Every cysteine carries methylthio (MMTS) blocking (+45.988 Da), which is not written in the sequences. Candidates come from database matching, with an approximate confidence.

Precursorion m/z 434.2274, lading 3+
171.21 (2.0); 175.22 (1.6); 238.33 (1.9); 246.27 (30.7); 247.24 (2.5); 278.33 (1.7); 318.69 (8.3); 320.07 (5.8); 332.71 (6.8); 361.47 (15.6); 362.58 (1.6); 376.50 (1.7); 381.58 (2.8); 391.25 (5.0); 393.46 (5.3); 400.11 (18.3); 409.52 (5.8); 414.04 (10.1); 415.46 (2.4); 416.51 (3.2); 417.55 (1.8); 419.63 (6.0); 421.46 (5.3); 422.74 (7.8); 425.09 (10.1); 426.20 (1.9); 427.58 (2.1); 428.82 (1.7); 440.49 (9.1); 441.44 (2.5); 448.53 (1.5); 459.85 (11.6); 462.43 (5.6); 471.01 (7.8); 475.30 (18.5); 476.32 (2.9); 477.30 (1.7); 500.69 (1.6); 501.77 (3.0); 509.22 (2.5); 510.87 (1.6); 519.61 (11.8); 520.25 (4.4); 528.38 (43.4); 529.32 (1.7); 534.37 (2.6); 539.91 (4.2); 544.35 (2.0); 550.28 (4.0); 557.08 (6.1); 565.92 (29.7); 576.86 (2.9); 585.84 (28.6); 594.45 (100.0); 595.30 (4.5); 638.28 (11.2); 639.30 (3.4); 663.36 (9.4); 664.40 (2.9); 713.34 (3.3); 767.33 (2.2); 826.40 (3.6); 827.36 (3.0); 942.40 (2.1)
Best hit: LGLHLEYNDAR
Probability correct: 99%
Modified residues: none
Formula: C57H89N17O18
Explained intensity: 60%
Bonds covered: 9 of 10
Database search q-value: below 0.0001
Protein match: Tropomodulin (BEMITA_LOCUS13714, A0A9P0G526)
Location: 358-368
Precursor neutral mass: 1299.660 Da
Order not fixed by the main ion series: A10-R11
Peak labels: {"y2": 246.27, "y3": 361.47, "y3 M+1": 362.58, "b7 2+": 414.04, "b4": 421.46, "b8 2+": 471.01, "y4": 475.30, "y4 M+1": 476.32, "y8 2+": 509.22, "b9-H2O 2+": 519.61, "b9 2+": 528.38, "b5": 534.37, "y9 2+": 565.92, "y10 2+": 594.45, "y5": 638.28, "y5 M+1": 639.30, "b6": 663.36, "b6 M+1": 664.40, "y6": 767.33, "b7": 826.40}

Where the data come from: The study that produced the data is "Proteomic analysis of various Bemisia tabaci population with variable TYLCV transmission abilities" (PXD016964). The sample was taken from Bemisia tabaci. Experimental condition: material: whole adult insects; medium: cotton seedlings. Enzymatic digestion was performed using trypsin. The mass spectrometer was LTQ Orbitrap Velos. MS2 resolution: low (0.5 m/z tolerance).